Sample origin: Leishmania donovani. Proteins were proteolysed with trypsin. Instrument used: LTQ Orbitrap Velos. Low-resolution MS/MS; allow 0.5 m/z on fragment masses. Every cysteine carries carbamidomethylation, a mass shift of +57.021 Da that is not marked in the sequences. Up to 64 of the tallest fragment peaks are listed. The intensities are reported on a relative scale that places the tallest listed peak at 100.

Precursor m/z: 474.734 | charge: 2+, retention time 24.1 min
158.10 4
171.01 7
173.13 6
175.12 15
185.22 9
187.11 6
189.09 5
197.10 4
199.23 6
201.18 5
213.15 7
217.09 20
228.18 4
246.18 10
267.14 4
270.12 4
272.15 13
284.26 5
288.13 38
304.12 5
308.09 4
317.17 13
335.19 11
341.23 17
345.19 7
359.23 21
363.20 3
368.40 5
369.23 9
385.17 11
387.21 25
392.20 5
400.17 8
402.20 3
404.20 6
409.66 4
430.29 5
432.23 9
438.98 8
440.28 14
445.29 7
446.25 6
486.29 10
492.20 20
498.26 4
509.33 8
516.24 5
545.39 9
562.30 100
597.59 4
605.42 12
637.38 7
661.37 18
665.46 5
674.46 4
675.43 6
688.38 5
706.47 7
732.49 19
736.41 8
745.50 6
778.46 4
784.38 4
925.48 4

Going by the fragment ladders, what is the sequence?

At charge 2+, a precursor m/z of 474.734 gives a neutral mass of 947.453 Da.

y-ion series, C-terminus onward, starting at 19.018 (water plus a proton):
y1 175.12: +156.10 = R
y2 335.19: +160.07 = C(+57.02)
y4 562.30: +227.11 = a gap (could be A + R, or K/Q + V, or L/I + N, in either order)
y5 661.37: +99.07 = V
y6 732.49: +71.12 = A
Final y -> MH+: 215.97 = a gap (could be D + T, or E + S, in either order)

b ions, from the N-terminus, starting at a proton (1.007):
b2 217.09: +216.08 = a gap (could be D + T, or E + S, in either order)
b3 288.13: +71.04 = A
b4 387.21: +99.08 = V
b5 486.29: +99.08 = V
Step from the final b ion to the whole peptide (MH+ - H2O): 444.16 = residues not identified by this step

From b 486.29, y 335.19 and the neutral mass: 127.99 = K/Q

These singly charged ions give only part of the sequence: (216.08 Da)AVV(K/Q)CR.

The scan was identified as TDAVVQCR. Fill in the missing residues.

- TD: calculated 216.075, observed 216.08
The peptide's calculated mass is 947.449 Da.

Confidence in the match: confident, 99%
Matched peaks: 158.10 y1-NH3 | 175.12 y1 | 189.09 a2 | 199.23 b2-H2O | 217.09 b2 | 270.12 b3-H2O | 288.13 b3 | 317.17 y2-H2O | 335.19 y2 | 359.23 a4 | 369.23 b4-H2O | 387.21 b4 | 445.29 y3-H2O | 486.29 b5 | 562.30 y4 | 661.37 y5 | 732.49 y6